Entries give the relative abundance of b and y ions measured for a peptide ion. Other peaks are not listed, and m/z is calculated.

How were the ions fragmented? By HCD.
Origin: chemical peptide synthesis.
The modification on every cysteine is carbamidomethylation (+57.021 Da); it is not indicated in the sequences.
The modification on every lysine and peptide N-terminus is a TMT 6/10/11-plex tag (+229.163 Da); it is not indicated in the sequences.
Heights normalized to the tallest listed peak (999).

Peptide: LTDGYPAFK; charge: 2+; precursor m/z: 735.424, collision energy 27
343.254 330 b1
376.276 250 y1
444.302 90 b2
523.344 110 y2
559.329 999 b3
594.381 30 y3
616.350 130 b4
691.434 789 y4
779.414 440 b5
854.497 50 y5
876.466 30 b6
911.519 639 y6
947.504 60 b7
1026.546 80 y7
1094.572 80 b8
1127.593 230 y8

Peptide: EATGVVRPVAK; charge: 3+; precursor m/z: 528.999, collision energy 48
322.221 40 y4 2+
359.213 390 b1
376.276 270 y1
430.250 220 b2
447.313 579 y2
471.782 60 b7 2+
531.298 210 b3
546.381 190 y3
578.374 30 y9 2+
588.319 999 b4
613.893 80 y10 2+
643.434 559 y4
687.387 539 b5
786.456 120 b6

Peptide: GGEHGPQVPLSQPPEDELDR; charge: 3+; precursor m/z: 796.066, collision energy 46
175.119 430 y1
287.192 40 b1
290.146 40 y2
305.661 619 b4 2+
324.154 50 y5 2+
334.172 689 b5 2+
344.213 130 b2
382.698 220 b6 2+
403.230 110 y3
437.201 30 y7 2+
446.727 410 b7 2+
473.256 999 b3
485.727 20 y8 2+
496.262 30 b8 2+
532.273 300 y4
610.315 470 b4
647.299 100 y5
667.336 470 b5
764.389 20 b6
776.342 50 y6
873.395 120 y7
892.447 100 b7
970.448 150 y8
991.516 20 b8
1185.538 30 y10
1298.622 10 y11
1395.675 40 y12